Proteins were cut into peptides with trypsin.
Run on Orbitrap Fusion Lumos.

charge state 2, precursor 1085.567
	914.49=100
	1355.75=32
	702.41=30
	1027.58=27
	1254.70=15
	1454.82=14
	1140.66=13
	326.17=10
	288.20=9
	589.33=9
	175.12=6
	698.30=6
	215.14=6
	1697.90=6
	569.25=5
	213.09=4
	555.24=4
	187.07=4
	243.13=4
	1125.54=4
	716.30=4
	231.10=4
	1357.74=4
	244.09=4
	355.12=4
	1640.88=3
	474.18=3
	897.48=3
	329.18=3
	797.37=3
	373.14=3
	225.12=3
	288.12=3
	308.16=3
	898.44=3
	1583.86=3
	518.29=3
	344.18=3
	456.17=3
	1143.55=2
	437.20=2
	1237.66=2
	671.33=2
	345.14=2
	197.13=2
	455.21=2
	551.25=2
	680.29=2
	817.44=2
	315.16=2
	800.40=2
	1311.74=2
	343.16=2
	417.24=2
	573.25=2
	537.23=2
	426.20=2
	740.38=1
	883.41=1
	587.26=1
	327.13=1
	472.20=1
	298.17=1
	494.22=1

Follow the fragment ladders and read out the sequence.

With m/z 1085.567 and charge 2+, the precursor has a neutral mass of 2169.119 Da.

y ions in order from the C-terminus, measured from water plus a proton (19.018):
y1 175.12: +156.10 = R
y2 288.20: +113.08 = L/I
y3 417.24: +129.04 = E
y4 518.29: +101.05 = T
y5 589.33: +71.04 = A
y6 702.41: +113.08 = L/I
y7 817.44: +115.03 = D
y8 914.49: +97.05 = P
y9 1027.58: +113.09 = L/I
y10 1140.66: +113.08 = L/I
y11 1254.70: +114.04 = N
y12 1355.75: +101.05 = T
y13 1454.82: +99.07 = V
y14 1583.86: +129.04 = E
y15 1640.88: +57.02 = G
y16 1697.90: +57.02 = G
Delta mass, final y ion to intact peptide (MH+): 472.23 = residues left unassigned

b-ion ladder, read starting at the N-terminus, from a single proton (1.007):
b2 243.13: +242.12 = a gap, perhaps E + L/I, or K + N
b3 344.18: +101.05 = T
b? 587.26: +243.08 = a gap, perhaps D + Q, or E + N
b? 716.30: +129.04 = E
b? 1143.55: +427.25 = residues left unassigned

From b 344.18, y 1697.90 and the neutral mass: 129.05 = E

Reading, N- to C-terminus: [242.12 Da]TEGGEVTNLLPDLATELR (unresolved stretches are given as masses). L = Leu or Ile.

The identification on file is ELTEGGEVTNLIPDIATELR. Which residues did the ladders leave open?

- EL: calculated 242.127, observed 242.12
Peptide mass: 2169.116 Da (calculated).

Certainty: almost certain
Peak identities: 175.12 [y1]; 288.20 [y2]; 417.24 [y3]; 518.29 [y4]; 589.33 [y5]; 702.41 [y6]; 817.44 [y7]; 914.49 [y8]; 1027.58 [y9]; 1140.66 [y10]; 1254.70 [y11]; 1355.75 [y12]; 1454.82 [y13]; 1583.86 [y14]; 1640.88 [y15]; 1697.90 [y16]; 243.13 [b2]; 344.18 [b3]; 587.26 [b6]; 716.30 [b7]; 1143.55 [b11]; 1237.66 [y11-NH3]; 225.12 [b2-H2O]; 326.17 [b3-H2O]; 455.21 [b4-H2O]; 569.25 [b6-H2O]; 698.30 [b7-H2O]; 797.37 [b8-H2O]; 1125.54 [b11-H2O]; 215.14 [a2]; 187.07 [internal EG]; 213.09 [internal PD]; 231.10 [internal TE]; 244.09 [internal EGG]; 288.12 [internal TEG]; 315.16 [internal VTN]; 329.18 [internal TNL]; 343.16 [internal GGEV]; 345.14 [internal TEGG]; 373.14 [internal EGGE]